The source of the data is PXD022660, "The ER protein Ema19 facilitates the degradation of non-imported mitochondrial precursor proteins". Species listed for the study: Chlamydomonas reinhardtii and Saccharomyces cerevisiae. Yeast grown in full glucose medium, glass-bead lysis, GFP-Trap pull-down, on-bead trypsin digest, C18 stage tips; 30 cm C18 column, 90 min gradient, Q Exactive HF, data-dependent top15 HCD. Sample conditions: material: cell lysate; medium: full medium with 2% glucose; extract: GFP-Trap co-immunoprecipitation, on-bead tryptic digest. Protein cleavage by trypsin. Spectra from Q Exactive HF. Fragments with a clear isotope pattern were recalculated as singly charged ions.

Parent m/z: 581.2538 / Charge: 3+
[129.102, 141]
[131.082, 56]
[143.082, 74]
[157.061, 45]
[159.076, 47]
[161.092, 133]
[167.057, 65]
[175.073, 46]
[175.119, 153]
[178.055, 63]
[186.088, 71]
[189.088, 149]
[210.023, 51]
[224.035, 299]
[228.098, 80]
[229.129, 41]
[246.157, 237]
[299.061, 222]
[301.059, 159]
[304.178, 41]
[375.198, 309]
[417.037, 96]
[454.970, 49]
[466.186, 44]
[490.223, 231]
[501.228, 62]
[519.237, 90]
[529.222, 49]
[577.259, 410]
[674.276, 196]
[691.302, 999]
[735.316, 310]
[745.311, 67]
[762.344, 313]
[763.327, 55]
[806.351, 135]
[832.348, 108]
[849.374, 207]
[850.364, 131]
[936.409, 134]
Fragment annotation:
175.119  y1 +R
246.157  y2 +A
375.198  y3 +E
490.223  y4 +D
577.259  y5 +S
691.302  y6 +N
762.344  y7 +A
849.374  y8 +S
936.409  y9 +S
189.088  b2 +ST
519.237  b5 +SKD
735.316  b7 +SE
806.351  b8 +A
229.129  y2-NH3
674.276  y6-NH3
745.311  y7-NH3
832.348  y8-NH3
501.228  b5-H2O
161.092  a2
131.082  internal AS-CO
157.061  internal SS-H2O
159.076  internal AS
175.073  internal SS
186.088  internal AN
Possible sequences:
- STSKDSEASSANSDEAR, 0.99
PTMs: none
Formula: C65H108N22O34
Monoisotopic mass: 1740.7398 Da
Mass error: -0.1 ppm
Explained intensity: 74%
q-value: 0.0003
Source protein: rRNA biogenesis protein RRP5 (RRP5, Q05022)
Position in protein: 88-104
Species: Saccharomyces cerevisiae
Measured neutral mass: 1740.740 Da
Order taken from the database: S1-T2, S3-D5, S6-E7